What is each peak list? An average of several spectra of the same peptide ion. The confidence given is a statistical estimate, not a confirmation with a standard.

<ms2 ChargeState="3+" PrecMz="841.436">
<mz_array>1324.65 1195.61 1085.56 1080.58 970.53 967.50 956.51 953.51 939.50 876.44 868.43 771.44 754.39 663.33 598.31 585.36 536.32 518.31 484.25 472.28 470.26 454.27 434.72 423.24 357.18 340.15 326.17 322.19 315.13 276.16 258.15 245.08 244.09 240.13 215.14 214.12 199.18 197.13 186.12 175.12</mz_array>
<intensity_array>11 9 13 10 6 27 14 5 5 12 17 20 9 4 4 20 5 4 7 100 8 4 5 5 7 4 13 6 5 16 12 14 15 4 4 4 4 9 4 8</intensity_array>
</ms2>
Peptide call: AIHTLW(diox)NVLDELDQAWLPVEK 99%
Calculated monoisotopic mass: 2521.2853 Da; Share of listed intensity explained: 87%; Backbone bonds with an ion: 15 of 20; Protein: 2,3-bisphosphoglycerate-dependent phosphoglycerate mutase (gpmA, P62707); Position in protein: 63-83; Organism: Escherichia coli
Explained peaks:
* 276.16 = y2
* 472.28 = y4
* 585.36 = y5
* 771.44 = y6
* 970.53 = y8
* 1085.56 = y9
* 322.19 = b3
* 423.24 = b4
* 536.32 = b5
* 754.39 = b6
* 868.43 = b7
* 434.72 = b7++
* 967.50 = b8
* 484.25 = b8++
* 1080.58 = b9
* 1195.61 = b10
* 598.31 = b10++
* 1324.65 = b11
* 258.15 = y2-H2O
* 454.27 = y4-H2O
* 953.51 = y8-NH3
* 518.31 = b5-H2O
* 939.50 = a8
* 186.12 = internal NV-CO
* 197.13 = internal PV
* 214.12 = internal NV
* 215.14 = internal TL
* 244.09 = internal DQ
* 245.08 = internal DE
* 315.13 = internal DQA
* 326.17 = internal PVE
* 357.18 = internal LDQ

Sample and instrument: organism=Escherichia coli. MS/MS fragmentation: HCD.